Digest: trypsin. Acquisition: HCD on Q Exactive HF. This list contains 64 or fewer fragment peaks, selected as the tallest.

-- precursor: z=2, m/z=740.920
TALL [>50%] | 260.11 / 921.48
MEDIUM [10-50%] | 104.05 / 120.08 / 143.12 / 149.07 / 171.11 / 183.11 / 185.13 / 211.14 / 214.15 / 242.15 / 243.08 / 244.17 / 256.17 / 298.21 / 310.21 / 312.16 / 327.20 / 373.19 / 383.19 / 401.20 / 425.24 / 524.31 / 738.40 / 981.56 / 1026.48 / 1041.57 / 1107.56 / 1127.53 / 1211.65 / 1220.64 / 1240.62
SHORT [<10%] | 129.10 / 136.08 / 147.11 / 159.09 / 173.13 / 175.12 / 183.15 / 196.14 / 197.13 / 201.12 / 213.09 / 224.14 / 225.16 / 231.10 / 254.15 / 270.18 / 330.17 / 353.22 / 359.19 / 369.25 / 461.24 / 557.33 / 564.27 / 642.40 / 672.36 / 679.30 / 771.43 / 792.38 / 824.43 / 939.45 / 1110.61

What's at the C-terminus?
Lysine, K.

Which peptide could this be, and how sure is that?
VAVTEPLVDVVDPK, confident, 99%

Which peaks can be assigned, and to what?
* 171.11 = b2
* 244.17 = y2
* 981.56 = y9
* 425.24 = internal PLVD
* 143.12 = a2
* 524.31 = internal PLVDV
* 310.21 = internal PLV
* 312.16 = internal VDP
* 1211.65 = y11
* 401.20 = internal AVTE
* 330.17 = internal VTE
* 270.18 = b3
* 129.10 = y1-H2O
* 672.36 = y6
* 771.43 = y7
* 353.22 = b4-H2O
* 147.11 = y1
* 1110.61 = y10
* 359.19 = y3
* 557.33 = y5
Likely co-fragmented peptide: MQLWPGYQTSIR, charge 2, m/z 740.37; its peaks: y1 175.12, b2 260.11, b3 373.19, y7 824.43, y8 921.48, y9 1107.56, y10 1220.64